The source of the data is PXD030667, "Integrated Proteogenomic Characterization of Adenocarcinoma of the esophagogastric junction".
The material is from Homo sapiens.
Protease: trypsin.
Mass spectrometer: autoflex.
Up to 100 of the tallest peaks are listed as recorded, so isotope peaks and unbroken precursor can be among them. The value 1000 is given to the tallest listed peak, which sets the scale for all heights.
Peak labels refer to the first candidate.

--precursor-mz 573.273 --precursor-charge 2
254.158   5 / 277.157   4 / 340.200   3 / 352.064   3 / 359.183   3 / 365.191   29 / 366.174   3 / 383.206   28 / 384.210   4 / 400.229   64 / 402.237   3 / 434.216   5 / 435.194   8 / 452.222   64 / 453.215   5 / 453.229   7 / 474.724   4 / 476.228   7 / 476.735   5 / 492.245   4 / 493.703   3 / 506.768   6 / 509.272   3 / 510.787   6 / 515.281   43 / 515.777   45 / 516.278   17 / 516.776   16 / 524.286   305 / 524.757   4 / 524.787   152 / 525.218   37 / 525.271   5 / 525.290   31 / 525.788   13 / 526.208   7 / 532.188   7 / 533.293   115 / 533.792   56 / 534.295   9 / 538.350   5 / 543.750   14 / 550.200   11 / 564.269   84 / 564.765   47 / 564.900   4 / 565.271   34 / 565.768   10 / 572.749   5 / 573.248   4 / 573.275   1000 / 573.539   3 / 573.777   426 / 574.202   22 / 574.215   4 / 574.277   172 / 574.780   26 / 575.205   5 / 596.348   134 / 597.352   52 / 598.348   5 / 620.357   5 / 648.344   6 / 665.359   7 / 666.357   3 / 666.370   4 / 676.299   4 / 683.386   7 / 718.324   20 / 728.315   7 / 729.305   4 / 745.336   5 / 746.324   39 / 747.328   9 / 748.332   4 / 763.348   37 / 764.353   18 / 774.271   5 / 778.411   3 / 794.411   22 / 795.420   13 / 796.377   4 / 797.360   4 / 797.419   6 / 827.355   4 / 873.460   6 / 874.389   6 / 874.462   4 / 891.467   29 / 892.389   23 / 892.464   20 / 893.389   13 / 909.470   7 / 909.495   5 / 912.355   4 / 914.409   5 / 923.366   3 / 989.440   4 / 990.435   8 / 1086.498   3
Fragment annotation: 400.23 (y4); 596.35 (y6 +PV); 763.35 (y7 +S(+79.97)); 892.39 (y8 +E); 989.44 (y9 +P); 254.16 (b2 +RP); 383.21 (b3 +E); 550.20 (b4 +S(+79.97)); 746.32 (b6 +PV); 914.41 (b8 +PA); 745.34 (y7-H2O); 794.41 (y8-H3PO4); 891.47 (y9-H3PO4); 365.19 (b3-H2O); 366.17 (b3-NH3); 452.22 (b4-H3PO4); 532.19 (b4-H2O); 648.34 (b6-H3PO4); 728.32 (b6-H2O); 873.46 (b9-H3PO4); 718.32 (a6); 524.29 (precursor-H3PO4 2+); 564.27 (precursor-H2O 2+); 573.28 (precursor 2+); 384.21 (b3 isotope); 453.23 (b4-H3PO4 isotope); 524.79 (precursor-H3PO4 2+ isotope); 525.29 (precursor-H3PO4 2+ 2nd isotope); 525.79 (precursor-H3PO4 2+ 3rd isotope); 564.77 (precursor-H2O 2+ isotope); 565.27 (precursor-H2O 2+ 2nd isotope); 565.77 (precursor-H2O 2+ 3rd isotope); 573.78 (precursor 2+ isotope); 574.28 (precursor 2+ 2nd isotope); 574.78 (precursor 2+ 3rd isotope); 597.35 (y6 isotope); 747.33 (b6 isotope); 748.33 (b6 2nd isotope); 764.35 (y7 isotope); 795.42 (y8-H3PO4 isotope); 874.46 (b9-H3PO4 isotope); 892.46 (y9-H3PO4 isotope); 893.39 (y8 isotope)
Peptide: RPES(+79.97)PVPAGR
Certainty: secure
Elemental formula: C45H77N16O17P
Calculated mass: 1144.5390 Da
Explained intensity: 83%
Cleavages seen: 6 of 9
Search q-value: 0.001
Organism: Homo sapiens
Measured neutral mass: 1144.531 Da
Termini: one end was not made by the enzyme